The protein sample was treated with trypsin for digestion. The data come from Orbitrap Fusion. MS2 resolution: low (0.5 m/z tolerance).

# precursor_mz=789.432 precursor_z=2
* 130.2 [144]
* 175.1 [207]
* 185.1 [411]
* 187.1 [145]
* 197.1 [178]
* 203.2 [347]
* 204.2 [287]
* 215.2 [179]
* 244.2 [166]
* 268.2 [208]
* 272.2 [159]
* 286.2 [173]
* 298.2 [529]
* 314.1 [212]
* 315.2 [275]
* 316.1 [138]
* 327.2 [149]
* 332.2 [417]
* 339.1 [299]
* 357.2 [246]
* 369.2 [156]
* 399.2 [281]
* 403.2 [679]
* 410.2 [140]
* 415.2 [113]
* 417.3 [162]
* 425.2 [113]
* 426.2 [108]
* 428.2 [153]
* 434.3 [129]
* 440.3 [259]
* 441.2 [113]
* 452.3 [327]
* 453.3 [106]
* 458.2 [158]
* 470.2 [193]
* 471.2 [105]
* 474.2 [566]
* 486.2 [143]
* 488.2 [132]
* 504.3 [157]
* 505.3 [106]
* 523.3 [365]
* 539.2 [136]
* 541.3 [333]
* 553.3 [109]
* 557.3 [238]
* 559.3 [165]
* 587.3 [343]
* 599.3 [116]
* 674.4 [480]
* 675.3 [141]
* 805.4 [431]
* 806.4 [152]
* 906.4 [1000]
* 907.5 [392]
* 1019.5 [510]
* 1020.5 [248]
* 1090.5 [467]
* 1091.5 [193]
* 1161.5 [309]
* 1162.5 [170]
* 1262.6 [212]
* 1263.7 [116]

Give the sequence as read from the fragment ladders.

Charge 2+ and m/z 789.432 put the neutral mass of the precursor at 1576.849 Da.

y series, read from the C-terminus, beginning at water plus a proton (19.018):
y2 204.2: +185.2 = a gap (could be A + N, or G + K/Q, in either order)
y3 332.2: +128.0 = K/Q
y4 403.2: +71.0 = A
y5 474.2: +71.0 = A
y6 587.3: +113.1 = L/I
y7 674.4: +87.1 = S
y8 805.4: +131.0 = M
y9 906.4: +101.0 = T
y10 1019.5: +113.1 = L/I
y11 1090.5: +71.0 = A
y12 1161.5: +71.0 = A
y13 1262.6: +101.1 = T
From the end of the y ladder to the whole peptide (MH+): 315.3 = a gap (could be E + W, in either order)

b series read N-terminus first; origin at a proton (1.007):
b2 203.2: +202.2 = a gap (could be A + M, or D + S, or T + T, in either order)
b3 316.1: +112.9 = L/I
b4 417.3: +101.2 = T
b5 488.2: +70.9 = A
b6 559.3: +71.1 = A

These steps get as far as [202.2]LTAALTMSLAA(K/Q)[185.2], leaving the gaps open. L stands for leucine or isoleucine, which have the same mass.

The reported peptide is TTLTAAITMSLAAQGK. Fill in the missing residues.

TT weighs 202.095, for the gap of 202.2.
GK weighs 185.116, for the gap of 185.2.
Its calculated mass is 1576.849 Da, and the precursor gives 1576.849.

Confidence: confident, 99%
Annotated peaks: 906.4 y9+ | 403.2 y4+ | 474.2 y5+ | 298.2 b3-H2O+ | 1019.5 y10+ | 674.4 y7+ | 1090.5 y11+ | 805.4 y8+ | 332.2 y3+ | 185.1 b2-H2O+ | 907.5 y9+ 13C | 203.2 b2+ | 587.3 y6+ | 541.3 b6-H2O+ | 1161.5 y12+ | 204.2 y2+ | 399.2 b4-H2O+ | 315.2 y3-NH3+ | 1020.5 y10+ 13C | 314.1 y3-H2O+ | 1262.6 y13+ | 175.1 a2+ | 470.2 b5-H2O+ | 1091.5 y11+ 13C | 1162.5 y12+ 13C | 559.3 b6+ | 417.3 b4+ | 806.4 y8+ 13C | 187.1 y2-NH3+ | 675.3 y7+ 13C | 316.1 b3+ | 488.2 b5+ | 1263.7 y13+ 13C